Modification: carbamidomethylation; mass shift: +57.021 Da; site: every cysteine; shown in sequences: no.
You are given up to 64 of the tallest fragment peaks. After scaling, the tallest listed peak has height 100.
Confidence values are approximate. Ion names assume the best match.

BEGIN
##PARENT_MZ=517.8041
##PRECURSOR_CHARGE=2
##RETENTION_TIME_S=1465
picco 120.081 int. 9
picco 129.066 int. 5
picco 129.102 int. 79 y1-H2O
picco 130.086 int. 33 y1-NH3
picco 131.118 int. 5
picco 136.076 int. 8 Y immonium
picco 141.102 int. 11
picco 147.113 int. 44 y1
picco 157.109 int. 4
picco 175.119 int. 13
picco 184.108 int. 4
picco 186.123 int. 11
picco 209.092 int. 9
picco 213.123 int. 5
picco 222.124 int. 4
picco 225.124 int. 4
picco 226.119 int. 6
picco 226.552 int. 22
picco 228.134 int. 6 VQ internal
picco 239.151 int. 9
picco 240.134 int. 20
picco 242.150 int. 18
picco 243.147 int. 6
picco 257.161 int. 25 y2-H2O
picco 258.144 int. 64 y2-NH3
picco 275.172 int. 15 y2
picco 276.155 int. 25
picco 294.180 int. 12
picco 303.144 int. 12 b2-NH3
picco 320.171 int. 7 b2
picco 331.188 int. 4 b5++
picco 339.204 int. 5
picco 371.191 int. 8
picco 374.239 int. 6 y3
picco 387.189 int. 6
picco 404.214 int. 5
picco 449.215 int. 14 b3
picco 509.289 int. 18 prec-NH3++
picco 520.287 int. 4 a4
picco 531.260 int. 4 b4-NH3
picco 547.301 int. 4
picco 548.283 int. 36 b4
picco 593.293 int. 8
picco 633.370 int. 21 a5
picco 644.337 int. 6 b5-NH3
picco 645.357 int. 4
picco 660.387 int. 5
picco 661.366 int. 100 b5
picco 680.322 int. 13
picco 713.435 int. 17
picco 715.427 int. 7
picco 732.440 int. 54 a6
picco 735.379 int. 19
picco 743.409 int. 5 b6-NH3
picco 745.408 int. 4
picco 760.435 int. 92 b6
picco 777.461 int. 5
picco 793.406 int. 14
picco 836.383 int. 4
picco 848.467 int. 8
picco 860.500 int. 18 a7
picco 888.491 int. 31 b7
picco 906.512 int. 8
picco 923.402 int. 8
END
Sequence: RYEVLVQK
Probability: 99%
Could also be: none in contention
Modified residues: none; Calculated monoisotopic mass: 1033.5920 Da; Precursor error: +1.6 ppm; Cleavages seen: 6 of 7; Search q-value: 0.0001; Organism: Fervidobacterium pennivorans; Order taken from the database: R1-Y2

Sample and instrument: The sample is from Fervidobacterium pennivorans DSM 9078. Experimental condition: strain: DSM 9078; genome: CP003260. The protease here was trypsin. These spectra were measured on Orbitrap Exploris 480.